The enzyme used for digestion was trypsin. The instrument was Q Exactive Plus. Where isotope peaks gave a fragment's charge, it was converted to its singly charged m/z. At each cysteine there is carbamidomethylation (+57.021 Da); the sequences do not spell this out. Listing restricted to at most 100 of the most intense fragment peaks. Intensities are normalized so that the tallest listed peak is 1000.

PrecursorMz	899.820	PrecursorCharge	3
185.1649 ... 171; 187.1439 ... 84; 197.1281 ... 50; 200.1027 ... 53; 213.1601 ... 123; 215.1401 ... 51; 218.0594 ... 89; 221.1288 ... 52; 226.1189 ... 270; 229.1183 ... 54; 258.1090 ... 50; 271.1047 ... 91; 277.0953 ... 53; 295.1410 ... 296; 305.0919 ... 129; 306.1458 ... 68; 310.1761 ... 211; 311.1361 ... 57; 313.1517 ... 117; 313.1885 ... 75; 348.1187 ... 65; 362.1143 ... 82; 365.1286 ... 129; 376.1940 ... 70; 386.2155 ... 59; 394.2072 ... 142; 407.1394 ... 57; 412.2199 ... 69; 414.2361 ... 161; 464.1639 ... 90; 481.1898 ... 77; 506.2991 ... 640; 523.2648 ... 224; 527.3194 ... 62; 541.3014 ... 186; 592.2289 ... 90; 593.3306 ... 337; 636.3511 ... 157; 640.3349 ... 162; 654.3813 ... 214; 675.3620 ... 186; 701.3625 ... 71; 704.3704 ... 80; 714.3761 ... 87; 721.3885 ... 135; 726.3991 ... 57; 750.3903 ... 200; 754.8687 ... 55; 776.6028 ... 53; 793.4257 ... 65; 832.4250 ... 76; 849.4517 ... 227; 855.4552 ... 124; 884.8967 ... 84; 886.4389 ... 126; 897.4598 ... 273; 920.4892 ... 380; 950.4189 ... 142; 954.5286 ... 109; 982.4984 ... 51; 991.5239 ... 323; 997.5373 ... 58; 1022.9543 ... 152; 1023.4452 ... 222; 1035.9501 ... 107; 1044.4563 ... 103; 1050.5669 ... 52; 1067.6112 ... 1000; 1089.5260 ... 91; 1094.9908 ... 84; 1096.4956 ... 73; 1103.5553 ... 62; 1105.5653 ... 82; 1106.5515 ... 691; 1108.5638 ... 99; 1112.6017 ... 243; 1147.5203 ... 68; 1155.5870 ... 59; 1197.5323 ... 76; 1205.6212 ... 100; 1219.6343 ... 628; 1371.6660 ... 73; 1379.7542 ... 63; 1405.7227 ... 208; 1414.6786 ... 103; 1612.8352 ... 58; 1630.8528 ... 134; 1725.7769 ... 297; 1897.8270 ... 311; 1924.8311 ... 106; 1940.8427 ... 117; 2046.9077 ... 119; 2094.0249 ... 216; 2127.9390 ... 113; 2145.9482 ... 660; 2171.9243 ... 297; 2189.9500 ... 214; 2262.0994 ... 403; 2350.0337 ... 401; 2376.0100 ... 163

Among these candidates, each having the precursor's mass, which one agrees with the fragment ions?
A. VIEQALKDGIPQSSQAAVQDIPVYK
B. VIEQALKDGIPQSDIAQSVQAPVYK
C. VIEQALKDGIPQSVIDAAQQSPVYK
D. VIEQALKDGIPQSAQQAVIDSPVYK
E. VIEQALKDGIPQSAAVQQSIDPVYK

Candidate C. Matching the b and y ions to the spectrum gives 10 for A, 10 for B, 17 for C, 11 for D and 10 for E.

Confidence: 0.99
Marked peaks: 185.16: a2 | 213.16: b2 | 258.11: int DAA | 295.14: int PQS-H2O | 310.18: y2 | 313.15: int PQS | 313.19: int QAL | 412.22: int PQSV | 414.24: int LKDG | 506.30: y4 | 541.30: b5 | 593.33: y5 | 640.33: int PQSVID | 654.38: b6 | 721.39: y6 | 832.43: y7-NH3 | 849.45: y7 | 920.49: y8 | 954.53: b9 | 991.52: y9 | 1067.61: b10 | 1089.53: y10-NH3 | 1106.55: y10 | 1219.63: y11 | 1379.75: b13 | 1405.72: y13 | 1612.84: y15-H2O | 1630.85: y15